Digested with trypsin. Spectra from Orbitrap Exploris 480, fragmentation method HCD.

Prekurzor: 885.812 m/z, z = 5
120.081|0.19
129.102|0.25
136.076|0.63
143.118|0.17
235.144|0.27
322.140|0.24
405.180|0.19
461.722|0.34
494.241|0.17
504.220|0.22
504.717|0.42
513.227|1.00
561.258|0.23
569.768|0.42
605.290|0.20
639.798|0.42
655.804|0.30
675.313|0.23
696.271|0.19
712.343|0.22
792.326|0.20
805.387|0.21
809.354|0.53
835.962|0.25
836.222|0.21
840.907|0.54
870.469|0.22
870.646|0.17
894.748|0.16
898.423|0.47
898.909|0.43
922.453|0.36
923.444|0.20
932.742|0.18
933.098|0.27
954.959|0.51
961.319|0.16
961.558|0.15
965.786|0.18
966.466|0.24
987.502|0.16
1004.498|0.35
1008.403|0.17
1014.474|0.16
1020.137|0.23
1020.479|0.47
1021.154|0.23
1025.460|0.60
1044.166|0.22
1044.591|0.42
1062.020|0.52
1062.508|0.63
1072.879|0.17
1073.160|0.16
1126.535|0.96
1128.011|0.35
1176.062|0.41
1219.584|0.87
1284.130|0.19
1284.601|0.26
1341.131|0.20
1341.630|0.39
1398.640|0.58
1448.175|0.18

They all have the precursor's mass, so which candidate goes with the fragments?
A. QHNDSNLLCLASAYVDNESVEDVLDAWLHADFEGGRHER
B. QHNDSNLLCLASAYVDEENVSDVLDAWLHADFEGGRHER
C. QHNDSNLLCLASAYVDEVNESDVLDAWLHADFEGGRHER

A, sequence QHNDSNLLCLASAYVDNESVEDVLDAWLHADFEGGRHER. Number of matched b and y ions: 26 for A, 24 for B and 24 for C.

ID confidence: 0.99
Peak identities:
y8 2+	494.241
y11 2+ +HAD	655.804
y12 2+ +L	712.343
y13 2+ +W	805.387
y14 2+ +A	840.907
y15 2+ +D	898.423
y16 2+ +L	954.959
y17 2+ +V	1004.498
y18 2+ +D	1062.020
y19 2+ +E	1126.535
y20 2+ +V	1176.062
y21 2+ +S	1219.584
y23 2+ +NE	1341.131
y24 2+ +D	1398.640
y25 2+ +V	1448.175
y25 3+	965.786
y26 3+ +Y	1020.137
b6	696.271
b7 +L	809.354
b7 2+	405.180
b8 +L	922.453
b8 2+	461.722
b9 +C	1025.460
b9 2+	513.227
b10 2+ +L	569.768
b11 2+ +A	605.290
b7-NH3	792.326
b9-H2O 2+	504.220
b9-NH3 2+	504.717
b10-NH3 2+	561.258
b12-H2O 2+	639.798
b13-H2O 2+	675.313
int. SAY	322.140
imm. F	120.081
imm. Y	136.076
y26 3+ iso1	1020.479
y23 2+ iso1	1341.630